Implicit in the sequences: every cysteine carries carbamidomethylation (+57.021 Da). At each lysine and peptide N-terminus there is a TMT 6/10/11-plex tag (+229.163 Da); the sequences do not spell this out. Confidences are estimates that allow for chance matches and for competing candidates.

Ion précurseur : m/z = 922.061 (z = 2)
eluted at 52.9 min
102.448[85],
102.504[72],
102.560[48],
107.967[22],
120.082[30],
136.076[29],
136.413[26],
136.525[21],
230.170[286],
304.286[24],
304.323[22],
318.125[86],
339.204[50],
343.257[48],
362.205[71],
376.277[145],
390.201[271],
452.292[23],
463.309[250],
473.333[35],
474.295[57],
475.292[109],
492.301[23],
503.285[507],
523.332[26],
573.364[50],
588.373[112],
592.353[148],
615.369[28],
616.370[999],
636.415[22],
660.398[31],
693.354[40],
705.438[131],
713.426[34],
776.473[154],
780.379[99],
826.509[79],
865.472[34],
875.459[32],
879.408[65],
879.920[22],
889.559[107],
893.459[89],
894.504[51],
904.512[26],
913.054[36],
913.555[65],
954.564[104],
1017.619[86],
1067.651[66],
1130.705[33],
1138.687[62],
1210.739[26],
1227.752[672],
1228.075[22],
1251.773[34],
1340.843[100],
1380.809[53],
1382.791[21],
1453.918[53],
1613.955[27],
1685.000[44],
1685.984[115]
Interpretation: CLLPLQLALESK
Match confidence: almost certain
Chemical formula: C78[13C]8H149N17[15N]2O22S
Share of listed intensity explained: 76%
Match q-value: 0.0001
Taxon: Rattus norvegicus
Annotated peaks: 230.170 intact tag; 339.204 internal PLQ; 362.205 a1; 376.277 y1; 390.201 b1; 463.309 y2; 475.292 a2; 503.285 b2; 588.373 a3; 592.353 y3; 616.370 b3; 705.438 y4; 713.426 b4; 776.473 y5; 826.509 b5; 889.559 y6; 913.054 prec-H2O++; 913.555 prec-NH3++; 954.564 b6; 1017.619 y7; 1067.651 b7; 1130.705 y8; 1138.687 b8; 1210.739 y9-NH3; 1227.752 y9; 1251.773 b9; 1340.843 y10; 1380.809 b10; 1453.918 y11

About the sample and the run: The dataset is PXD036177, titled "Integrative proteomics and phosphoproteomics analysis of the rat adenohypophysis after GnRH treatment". This one is from Rattus norvegicus. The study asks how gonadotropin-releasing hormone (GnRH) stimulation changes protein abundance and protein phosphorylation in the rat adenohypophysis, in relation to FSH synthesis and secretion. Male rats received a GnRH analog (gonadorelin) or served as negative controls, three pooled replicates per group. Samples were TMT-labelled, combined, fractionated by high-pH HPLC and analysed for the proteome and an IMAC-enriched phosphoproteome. The sample: material: adenohypophysis; multiplexed conditions: negative control and GnRH (gonadorelin) treated. The peptides result from digestion with trypsin. Spectra from Q Exactive HF, fragmentation method HCD.